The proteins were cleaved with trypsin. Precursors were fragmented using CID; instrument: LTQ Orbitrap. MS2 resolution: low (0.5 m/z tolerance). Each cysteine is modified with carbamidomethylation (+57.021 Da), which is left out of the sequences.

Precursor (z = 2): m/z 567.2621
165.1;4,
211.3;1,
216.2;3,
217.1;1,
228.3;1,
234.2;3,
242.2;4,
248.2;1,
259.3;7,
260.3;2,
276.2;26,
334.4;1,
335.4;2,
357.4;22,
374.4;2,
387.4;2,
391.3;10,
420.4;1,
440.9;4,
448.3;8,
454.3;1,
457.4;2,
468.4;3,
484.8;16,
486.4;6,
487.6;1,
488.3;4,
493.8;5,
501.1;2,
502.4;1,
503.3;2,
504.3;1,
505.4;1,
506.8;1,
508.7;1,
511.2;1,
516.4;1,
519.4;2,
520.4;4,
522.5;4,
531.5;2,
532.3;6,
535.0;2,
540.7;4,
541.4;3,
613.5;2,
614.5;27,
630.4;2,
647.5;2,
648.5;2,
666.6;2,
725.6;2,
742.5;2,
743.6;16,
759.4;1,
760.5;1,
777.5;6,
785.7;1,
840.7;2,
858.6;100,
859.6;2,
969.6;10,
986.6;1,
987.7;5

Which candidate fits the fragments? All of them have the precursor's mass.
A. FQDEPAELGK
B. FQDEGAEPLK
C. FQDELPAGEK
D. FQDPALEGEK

B fits best.

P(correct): 99%
Matched peaks: 259.3 [b2-NH3], 276.2 [b2], 357.4 [y3], 374.4 [b3-NH3], 391.3 [b3], 468.4 [y4-H2O], 484.8 [y9-H2O²⁺], 486.4 [y4], 487.6 [y4 M+1], 520.4 [b4], 614.5 [y6], 630.4 [b6-H2O], 648.5 [b6], 725.6 [y7-H2O], 743.6 [y7], 777.5 [b7], 858.6 [y8], 859.6 [y8 M+1], 969.6 [b9-H2O or y9-NH3], 987.7 [b9]